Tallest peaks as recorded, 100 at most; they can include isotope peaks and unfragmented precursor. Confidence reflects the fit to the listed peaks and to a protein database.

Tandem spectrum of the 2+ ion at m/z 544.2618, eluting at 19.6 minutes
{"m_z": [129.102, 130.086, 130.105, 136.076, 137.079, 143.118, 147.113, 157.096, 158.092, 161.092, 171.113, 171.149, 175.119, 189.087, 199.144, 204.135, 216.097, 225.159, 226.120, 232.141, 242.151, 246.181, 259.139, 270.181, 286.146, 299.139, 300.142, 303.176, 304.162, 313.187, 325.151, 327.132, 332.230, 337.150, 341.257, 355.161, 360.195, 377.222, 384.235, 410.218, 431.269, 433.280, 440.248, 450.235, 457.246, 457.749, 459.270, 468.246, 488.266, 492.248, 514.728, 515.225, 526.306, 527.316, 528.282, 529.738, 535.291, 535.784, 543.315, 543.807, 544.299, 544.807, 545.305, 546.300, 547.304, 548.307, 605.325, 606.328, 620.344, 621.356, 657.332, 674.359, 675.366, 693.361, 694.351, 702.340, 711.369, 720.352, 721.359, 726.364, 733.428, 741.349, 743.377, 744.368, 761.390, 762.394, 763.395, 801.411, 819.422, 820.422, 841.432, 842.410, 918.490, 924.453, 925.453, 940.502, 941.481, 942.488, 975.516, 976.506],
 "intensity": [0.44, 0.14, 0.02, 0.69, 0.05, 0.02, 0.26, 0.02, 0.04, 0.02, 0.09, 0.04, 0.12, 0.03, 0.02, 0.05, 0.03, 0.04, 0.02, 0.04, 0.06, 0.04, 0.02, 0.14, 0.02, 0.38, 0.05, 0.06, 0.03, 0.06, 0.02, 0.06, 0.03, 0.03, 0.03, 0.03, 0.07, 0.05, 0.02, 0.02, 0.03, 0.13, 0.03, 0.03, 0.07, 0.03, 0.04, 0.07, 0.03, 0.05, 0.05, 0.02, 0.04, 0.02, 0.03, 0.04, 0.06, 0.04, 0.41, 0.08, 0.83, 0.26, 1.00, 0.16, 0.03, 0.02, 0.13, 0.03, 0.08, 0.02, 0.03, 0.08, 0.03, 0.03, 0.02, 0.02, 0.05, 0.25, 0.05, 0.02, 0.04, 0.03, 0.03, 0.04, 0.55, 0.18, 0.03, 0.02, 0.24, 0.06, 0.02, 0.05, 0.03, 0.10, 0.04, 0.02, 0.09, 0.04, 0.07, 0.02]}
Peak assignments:
136.076: Imm-Y
137.079: Imm-Y 13C
158.092: y1-NH3+
175.119: y1+
232.141: y2+
299.139: a2+
300.142: a2+ 13C
327.132: b2+
459.270: y4+
546.300: y5+
547.304: y5+ 13C
657.332: y6-NH3+
674.359: y6+
675.366: y6+ 13C
743.377: y7-H2O+
744.368: y7-NH3+
761.390: y7+
762.394: y7+ 13C
763.395: y7+ 13C2
924.453: y8+
925.453: y8+ 13C
Plausible peptides:
#1 YYSQSVQGR, secure
Mods: none
Molecular formula: C47H70N14O16
Theoretical neutral mass: 1086.5094 Da
Precursor error: -0.3 ppm
Matched intensity: 29%
Bonds covered: 7 of 8
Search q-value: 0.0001
Precursor neutral mass: 1086.509 Da
Residues the ladder does not order: V6-Q7

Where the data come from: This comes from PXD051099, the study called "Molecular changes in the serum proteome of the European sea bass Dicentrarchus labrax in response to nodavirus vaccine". Organism of origin: Dicentrarchus labrax. Experimental condition: material: blood serum. The digest was prepared with trypsin. Instrument used: Orbitrap Exploris 480.